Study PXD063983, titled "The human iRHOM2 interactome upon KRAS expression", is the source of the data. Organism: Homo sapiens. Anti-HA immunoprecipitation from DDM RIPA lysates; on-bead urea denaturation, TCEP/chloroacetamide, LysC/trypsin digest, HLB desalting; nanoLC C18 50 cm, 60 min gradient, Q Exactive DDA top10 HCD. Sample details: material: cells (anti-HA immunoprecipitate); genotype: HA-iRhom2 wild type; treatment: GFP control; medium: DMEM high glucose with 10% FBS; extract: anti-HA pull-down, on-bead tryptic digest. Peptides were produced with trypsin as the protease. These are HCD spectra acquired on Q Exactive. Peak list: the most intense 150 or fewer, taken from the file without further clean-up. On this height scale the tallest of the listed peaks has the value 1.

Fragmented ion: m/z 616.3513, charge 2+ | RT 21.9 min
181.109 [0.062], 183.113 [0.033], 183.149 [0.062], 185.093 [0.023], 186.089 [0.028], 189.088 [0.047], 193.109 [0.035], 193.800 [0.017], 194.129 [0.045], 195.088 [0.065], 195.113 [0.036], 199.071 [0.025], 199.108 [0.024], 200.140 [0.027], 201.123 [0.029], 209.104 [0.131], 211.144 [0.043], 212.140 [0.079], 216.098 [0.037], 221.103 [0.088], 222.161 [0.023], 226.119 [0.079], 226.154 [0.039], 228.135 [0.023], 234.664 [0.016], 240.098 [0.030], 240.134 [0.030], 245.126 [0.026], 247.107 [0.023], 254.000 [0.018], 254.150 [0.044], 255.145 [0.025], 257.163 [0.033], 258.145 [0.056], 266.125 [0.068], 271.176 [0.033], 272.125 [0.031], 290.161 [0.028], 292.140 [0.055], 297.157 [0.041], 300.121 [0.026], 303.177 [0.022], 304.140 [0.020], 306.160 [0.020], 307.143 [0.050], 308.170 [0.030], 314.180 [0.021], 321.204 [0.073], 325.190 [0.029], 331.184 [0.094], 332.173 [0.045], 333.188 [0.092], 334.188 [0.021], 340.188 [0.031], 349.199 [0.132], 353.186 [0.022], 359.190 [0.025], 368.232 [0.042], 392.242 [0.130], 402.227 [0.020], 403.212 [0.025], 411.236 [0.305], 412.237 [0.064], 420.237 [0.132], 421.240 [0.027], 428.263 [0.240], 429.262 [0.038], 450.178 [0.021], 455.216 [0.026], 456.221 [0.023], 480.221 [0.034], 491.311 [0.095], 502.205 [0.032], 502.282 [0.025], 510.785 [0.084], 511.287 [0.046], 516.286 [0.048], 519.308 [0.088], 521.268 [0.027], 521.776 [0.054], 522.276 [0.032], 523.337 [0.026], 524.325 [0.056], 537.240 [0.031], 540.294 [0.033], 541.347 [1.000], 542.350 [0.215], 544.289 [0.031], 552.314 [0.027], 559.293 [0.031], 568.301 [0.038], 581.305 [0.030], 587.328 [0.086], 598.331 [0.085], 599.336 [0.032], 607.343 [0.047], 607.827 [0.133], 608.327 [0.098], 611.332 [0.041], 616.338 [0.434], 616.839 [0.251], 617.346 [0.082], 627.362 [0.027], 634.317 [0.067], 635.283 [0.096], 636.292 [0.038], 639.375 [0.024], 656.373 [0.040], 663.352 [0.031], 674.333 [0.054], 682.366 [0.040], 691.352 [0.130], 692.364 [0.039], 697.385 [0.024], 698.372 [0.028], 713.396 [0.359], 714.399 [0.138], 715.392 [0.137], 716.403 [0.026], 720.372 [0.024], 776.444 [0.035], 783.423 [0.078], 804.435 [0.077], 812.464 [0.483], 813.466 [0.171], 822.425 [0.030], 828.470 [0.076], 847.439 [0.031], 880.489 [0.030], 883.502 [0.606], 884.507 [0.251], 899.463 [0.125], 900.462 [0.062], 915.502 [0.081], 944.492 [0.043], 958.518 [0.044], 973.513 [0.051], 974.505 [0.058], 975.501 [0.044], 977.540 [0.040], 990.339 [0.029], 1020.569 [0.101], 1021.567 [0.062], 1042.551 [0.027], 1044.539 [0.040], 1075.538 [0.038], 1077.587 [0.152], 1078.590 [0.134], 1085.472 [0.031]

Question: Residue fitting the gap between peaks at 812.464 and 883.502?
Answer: The separation is 71.038, consistent with alanine (A) at residue mass 71.037.

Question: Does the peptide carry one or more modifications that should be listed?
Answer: Yes (an acetaldehyde adduct on the N-terminus).

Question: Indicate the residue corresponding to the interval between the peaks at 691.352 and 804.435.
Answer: A gap of 113.083 fits leucine or isoleucine (L/I), residue mass 113.084.

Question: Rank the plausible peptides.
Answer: (+26.02)-KGHAVGDIPGVR
Est. probability: 85%

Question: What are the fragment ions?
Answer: HA-CO internal 181.109, IP-CO internal 183.149, b2-H2O+ 194.129, GH internal 195.088, b2-NH3+ 195.113, HA internal 209.104, IP internal 211.144, b2+ 212.140, AVG internal 228.135, PGV internal 254.150, y2-NH3+ 257.163, GHA internal 266.125, VGD internal 272.125, HAV internal 308.170, y3-NH3+ 314.180, a3+ 321.204, b3-H2O+ 331.184, b3-NH3+ 332.173, b3+ 349.199, a4+ 392.242, b4-H2O+ 402.227, b4-NH3+ 403.212, y4-NH3+ 411.236, y4-NH3+ isotope 412.237, b4+ 420.237, b4+ isotope 421.240, y4+ 428.263, y4+ isotope 429.262, a5+ 491.311, b5-NH3+ 502.282, y10++ 510.785, y10++ isotope 511.287, b5+ 519.308, y5-NH3+ 524.325, y5+ 541.347, y5+ isotope 542.350, parent-H2O++ 607.343, y6+ 656.373, b7-NH3+ 674.333, b7+ 691.352, y7+ 713.396, y7+ isotope 714.399, a8+ 776.444, b8+ 804.435, y8+ 812.464, y8+ isotope 813.466, y9+ 883.502, y9+ isotope 884.507, b10+ 958.518, y10+ 1020.569, y10+ isotope 1021.567, y11+ 1077.587, y11+ isotope 1078.590

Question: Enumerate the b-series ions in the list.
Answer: b2, b3, b4, b5, b7, b8 and b10.